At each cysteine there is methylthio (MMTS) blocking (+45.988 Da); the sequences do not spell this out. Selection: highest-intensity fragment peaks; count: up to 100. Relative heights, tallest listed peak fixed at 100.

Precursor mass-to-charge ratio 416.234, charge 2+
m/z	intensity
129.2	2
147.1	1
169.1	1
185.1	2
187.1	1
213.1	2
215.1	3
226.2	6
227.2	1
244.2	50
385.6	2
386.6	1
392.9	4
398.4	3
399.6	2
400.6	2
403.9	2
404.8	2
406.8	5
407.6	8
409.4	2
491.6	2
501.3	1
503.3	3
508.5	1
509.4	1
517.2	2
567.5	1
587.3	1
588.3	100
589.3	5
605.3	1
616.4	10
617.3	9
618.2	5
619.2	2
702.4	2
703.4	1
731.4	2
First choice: KDEKSPK
Probability correct: 70%
Could also be: anything else [30%]
Measured neutral mass: 830.453 Da
Annotation: 129.2 [y1-18], 244.2 [y2 or b2], 407.6 [precursor-18^2+], 588.3 [y5 or b5]

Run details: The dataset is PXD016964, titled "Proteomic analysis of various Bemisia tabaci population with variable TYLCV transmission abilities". Sampled organism(s): Bemisia tabaci. Sample conditions: material: whole adult insects; medium: cotton seedlings. Proteolysis: trypsin. Measured on LTQ Orbitrap Velos. Fragment masses are of low resolution, good to about 0.5 m/z.